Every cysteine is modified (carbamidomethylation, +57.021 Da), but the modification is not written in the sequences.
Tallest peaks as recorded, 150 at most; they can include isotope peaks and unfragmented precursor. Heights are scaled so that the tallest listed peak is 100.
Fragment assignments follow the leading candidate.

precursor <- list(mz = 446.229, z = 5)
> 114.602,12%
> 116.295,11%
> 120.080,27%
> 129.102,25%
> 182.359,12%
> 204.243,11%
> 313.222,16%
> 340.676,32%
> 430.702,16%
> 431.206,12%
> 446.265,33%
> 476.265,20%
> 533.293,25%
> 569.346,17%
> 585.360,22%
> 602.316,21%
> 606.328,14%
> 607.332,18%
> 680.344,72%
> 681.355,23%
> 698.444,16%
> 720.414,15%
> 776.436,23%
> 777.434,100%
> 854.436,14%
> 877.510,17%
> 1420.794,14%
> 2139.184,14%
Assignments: {"120.080": "imm. F", "129.102": "y1-H2O+", "313.222": "b3+", "430.702": "y7-NH3++", "431.206": "y7-NH3++ 13C", "533.293": "y4+", "602.316": "b10++", "877.510": "b7+"}
Likeliest peptide: KLALQWHPDNFQSEEEKK [60%] / another sequence or form [40%]
Measured neutral mass: 2226.109 Da

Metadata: Source species: Rattus norvegicus. The enzyme used for digestion was trypsin. Acquisition details: instrument Orbitrap Exploris 480, fragmentation HCD.